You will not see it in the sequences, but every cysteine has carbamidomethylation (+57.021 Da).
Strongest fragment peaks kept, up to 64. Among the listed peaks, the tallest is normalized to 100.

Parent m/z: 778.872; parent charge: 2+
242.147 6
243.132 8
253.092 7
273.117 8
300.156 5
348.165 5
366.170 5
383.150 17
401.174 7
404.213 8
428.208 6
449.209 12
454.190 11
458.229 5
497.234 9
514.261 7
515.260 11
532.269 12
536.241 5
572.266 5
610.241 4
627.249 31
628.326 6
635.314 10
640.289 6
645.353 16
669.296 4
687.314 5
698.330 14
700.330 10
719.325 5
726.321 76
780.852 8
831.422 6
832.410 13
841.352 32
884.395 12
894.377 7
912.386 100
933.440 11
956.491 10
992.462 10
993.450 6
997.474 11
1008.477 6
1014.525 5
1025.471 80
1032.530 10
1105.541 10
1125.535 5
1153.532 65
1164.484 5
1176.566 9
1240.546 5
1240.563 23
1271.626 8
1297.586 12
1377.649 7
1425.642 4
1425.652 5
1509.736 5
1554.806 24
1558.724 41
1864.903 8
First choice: HDLTCVN[+0.9840]ALQSGQI (0.99)
Mods: deamidation on N7
Elemental formula: C64H105N19O24S
Theoretical neutral mass: 1555.7301 Da
Intensity explained: 65%
Bonds covered: 11 of 13
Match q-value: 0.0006
Protein match: Epididymal-specific lipocalin-5 (Lcn5, A2AJB7)
Taxon: Mus musculus
Order taken from the database: H1-D2, T4-C5
Explained peaks: y2-H2O at 242.147, y2-NH3 at 243.132, b2 at 253.092, int QSG at 273.117, y3-NH3 at 300.156, b3-H2O at 348.165, b3 at 366.170, int QSGQ at 401.174, y4 at 404.213, b4-H2O at 449.209, y5-H2O at 514.261, y5 at 532.269, b5 at 627.249, y6-NH3 at 628.326, b12-H2O++ at 640.289, y6 at 645.353, a6 at 698.330, b6 at 726.321, y8 at 831.422, b7 at 841.352, a8 at 884.395, b8-H2O at 894.377, b8 at 912.386, a9 at 997.474, b9 at 1025.471, a10 at 1125.535, b10 at 1153.532, b11 at 1240.563, b12 at 1297.586, b13 at 1425.642

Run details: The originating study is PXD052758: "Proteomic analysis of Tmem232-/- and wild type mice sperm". Taxon: Mus musculus. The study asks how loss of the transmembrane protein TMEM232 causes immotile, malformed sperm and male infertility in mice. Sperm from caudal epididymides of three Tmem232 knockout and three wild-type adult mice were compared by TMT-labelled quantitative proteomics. Conditions of this sample: material: sperm from caudal epididymis; time: 8 weeks old; multiplexed genotypes: Tmem232 knockout and wild type. Protein cleavage by trypsin. Acquisition instrument: timsTOF Pro. Processing: isotope clusters collapsed and converted to charge 1; other peaks left as measured.